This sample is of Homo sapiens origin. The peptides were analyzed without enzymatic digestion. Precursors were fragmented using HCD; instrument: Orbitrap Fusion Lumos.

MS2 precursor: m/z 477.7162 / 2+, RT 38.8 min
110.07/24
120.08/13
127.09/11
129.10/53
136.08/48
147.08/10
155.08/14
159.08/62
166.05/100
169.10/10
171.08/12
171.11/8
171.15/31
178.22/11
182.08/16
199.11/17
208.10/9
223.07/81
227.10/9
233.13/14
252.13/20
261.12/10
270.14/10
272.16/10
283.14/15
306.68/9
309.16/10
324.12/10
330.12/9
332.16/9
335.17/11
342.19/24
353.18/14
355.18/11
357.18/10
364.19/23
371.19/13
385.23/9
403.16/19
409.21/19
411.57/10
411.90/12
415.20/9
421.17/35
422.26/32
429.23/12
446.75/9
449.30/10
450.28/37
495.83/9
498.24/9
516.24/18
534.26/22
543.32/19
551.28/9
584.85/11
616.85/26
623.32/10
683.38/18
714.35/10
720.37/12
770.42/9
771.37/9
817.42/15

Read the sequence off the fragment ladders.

The 2+ precursor at m/z 477.7162 corresponds to a neutral mass of 953.418 Da.

y ions in order from the C-terminus, measured from water plus a proton (19.018):
y1 166.05: +147.03 = M(+15.99)
y2 223.07: +57.02 = G
y3 324.12: +101.05 = T
y4 421.17: +97.05 = P
Delta (MH+ - last y): 533.26 = a gap (residues unknown)

Start at 1.007 (a proton) and follow the b series from the N-terminus:
b2 261.12: +260.11 = perhaps L/I + M(+15.99), or P + Y (order unknown)
b3 332.16: +71.04 = A
b5 534.26: +202.10 = a mass that would fit T + T

Result: {260.11}A{202.10}PTGM(+15.99), incomplete where a mass is shown.

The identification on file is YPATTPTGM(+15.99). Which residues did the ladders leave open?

YP accounts for the 260.11 gap (calc. 260.116).
TT accounts for the 202.10 gap (calc. 202.095).
Peptide mass: 953.416 Da (calculated).

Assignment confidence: confident
What each peak is:
m/z 136.08: immonium Y
m/z 159.08: y2-CH4SO
m/z 166.05: y1
m/z 223.07: y2
m/z 233.13: a2
m/z 252.13: int PAT-H2O
m/z 261.12: b2
m/z 270.14: int PAT
m/z 324.12: y3
m/z 332.16: b3
m/z 357.18: y4-CH4SO
m/z 371.19: int PATT
m/z 403.16: y4-H2O
m/z 415.20: b4-H2O
m/z 421.17: y4
m/z 516.24: b5-H2O
m/z 534.26: b5
m/z 714.35: b7-H2O
m/z 771.37: b8-H2O